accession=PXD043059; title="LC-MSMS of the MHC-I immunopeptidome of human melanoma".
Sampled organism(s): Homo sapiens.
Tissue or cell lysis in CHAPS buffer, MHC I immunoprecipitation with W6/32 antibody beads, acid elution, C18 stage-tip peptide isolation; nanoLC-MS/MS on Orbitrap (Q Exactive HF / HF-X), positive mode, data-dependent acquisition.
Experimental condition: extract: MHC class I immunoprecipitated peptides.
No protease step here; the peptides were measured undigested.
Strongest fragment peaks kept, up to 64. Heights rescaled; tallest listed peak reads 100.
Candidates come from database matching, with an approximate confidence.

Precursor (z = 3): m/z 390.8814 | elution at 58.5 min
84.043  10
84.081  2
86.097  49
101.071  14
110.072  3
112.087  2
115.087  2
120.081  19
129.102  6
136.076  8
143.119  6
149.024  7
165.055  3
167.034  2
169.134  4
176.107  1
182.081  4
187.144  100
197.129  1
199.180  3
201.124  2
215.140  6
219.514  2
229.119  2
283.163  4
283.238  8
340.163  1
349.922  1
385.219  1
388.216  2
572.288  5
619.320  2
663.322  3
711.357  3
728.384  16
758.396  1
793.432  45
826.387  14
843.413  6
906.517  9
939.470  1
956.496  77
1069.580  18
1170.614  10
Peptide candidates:
  TIIDRSFRY 99%
PTMs: none | Chemical formula: C53H83N15O15 | Monoisotopic mass: 1169.6193 Da | Mass error: +2.6 ppm | Share of listed intensity explained: 69% | Organism: Homo sapiens | Observed mass: 1169.622 Da | Order not shown by the fragments: S6-R8
Assigned peaks: 86.097: immonium L/I | 112.087: immonium R-NH3 | 120.081: immonium F | 136.076: immonium Y | 182.081: y1 | 187.144: a2 | 197.129: b2-H2O | 201.124: internal ID-CO | 215.140: b2 | 229.119: internal ID | 385.219: internal IDR | 572.288: y4 | 711.357: y5-NH3 | 728.384: y5 | 826.387: y6-NH3 | 843.413: y6 | 939.470: y7-NH3 | 956.496: y7 | 1069.580: y8